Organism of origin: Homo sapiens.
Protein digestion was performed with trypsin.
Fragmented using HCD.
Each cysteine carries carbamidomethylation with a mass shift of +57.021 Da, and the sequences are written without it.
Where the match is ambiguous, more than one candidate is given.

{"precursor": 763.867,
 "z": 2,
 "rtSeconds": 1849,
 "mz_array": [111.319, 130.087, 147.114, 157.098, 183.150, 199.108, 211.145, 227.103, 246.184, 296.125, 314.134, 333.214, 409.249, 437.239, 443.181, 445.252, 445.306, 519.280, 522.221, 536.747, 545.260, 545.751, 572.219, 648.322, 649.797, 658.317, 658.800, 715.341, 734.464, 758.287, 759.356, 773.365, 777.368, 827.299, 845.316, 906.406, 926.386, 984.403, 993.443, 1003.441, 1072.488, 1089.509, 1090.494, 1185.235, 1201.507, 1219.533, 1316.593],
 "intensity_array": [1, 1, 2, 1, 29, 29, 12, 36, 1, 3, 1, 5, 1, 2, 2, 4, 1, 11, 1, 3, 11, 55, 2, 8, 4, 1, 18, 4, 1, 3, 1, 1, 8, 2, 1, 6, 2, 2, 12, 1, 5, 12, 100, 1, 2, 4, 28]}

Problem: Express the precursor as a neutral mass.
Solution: It comes to 1525.719 Da, via (m/z − 1.00728) × 2.

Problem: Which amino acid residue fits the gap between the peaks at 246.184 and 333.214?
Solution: A gap of 87.030 fits serine (S), residue mass 87.032.

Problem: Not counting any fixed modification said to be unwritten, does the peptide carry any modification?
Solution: Yes. Mods: deamidation on Q8.

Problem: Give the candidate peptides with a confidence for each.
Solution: PLPEPSEQ[Deamidated]EGESVK
Confidence: 99%

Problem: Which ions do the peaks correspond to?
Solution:
- 130.087: y(1)-NH3
- 147.114: y(1)
- 183.150: a(2)
- 199.108: int PE-CO
- 211.145: b(2)
- 227.103: int PE
- 246.184: y(2)
- 296.125: int EPS-H2O
- 314.134: int EPS
- 333.214: y(3)
- 409.249: a(4)
- 437.239: b(4)
- 443.181: int EPSE
- 519.280: y(5)
- 536.747: y(10)-H2O^2+
- 545.751: y(10)^2+
- 572.219: int PSEQ[Deamidated]E
- 648.322: y(6)
- 649.797: y(12)-H2O^2+
- 658.800: y(12)^2+
- 715.341: y(13)^2+
- 759.356: y(7)-H2O
- 777.368: y(7)
- 906.406: y(8)
- 993.443: y(9)
- 1072.488: y(10)-H2O
- 1090.494: y(10)
- 1219.533: y(11)
- 1316.593: y(12)

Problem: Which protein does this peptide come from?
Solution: FLYWCH-type zinc finger-containing protein 1 (FLYWCH1, Q4VC44), residues 2 to 15 (shared; other genes: 1).